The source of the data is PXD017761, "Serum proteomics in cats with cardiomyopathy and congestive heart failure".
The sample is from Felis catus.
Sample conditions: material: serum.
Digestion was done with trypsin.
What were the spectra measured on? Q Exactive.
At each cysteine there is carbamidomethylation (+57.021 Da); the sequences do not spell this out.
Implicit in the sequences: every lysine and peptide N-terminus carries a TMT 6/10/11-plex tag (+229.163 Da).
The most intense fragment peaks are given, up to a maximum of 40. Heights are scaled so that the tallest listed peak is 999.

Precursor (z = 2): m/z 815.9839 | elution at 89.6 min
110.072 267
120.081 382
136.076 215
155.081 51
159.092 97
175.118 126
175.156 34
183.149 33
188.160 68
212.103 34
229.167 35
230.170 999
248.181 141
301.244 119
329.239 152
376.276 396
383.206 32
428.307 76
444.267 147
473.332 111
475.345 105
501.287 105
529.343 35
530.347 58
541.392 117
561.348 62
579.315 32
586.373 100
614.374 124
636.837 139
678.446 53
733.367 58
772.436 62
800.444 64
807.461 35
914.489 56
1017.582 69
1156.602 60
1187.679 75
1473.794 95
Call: VDGIWNLEVK
Estimated confidence: very high
Lower-ranked matches: none in contention
Calculated mass: 1629.9496 Da; Precursor error: +2.2 ppm; Share of listed intensity explained: 54%; Protein: Vitellogenin domain-containing protein (APOB, A0ABI7X5H2); Residues: 3408-3417; Organism: Felis catus; Neutral mass: 1629.953 Da
Identified fragments: 376.276 [y1]; 475.345 [y2]; 1017.582 [y6]; 1187.679 [y8]; 329.239 [b1]; 444.267 [b2]; 501.287 [b3]; 614.374 [b4]; 800.444 [b5]; 914.489 [b6]; 1156.602 [b8]; 586.373 [y3-H2O]; 301.244 [a1]; 807.461 [p-NH3++]; 159.092 [W immonium]; 230.170 [whole tag]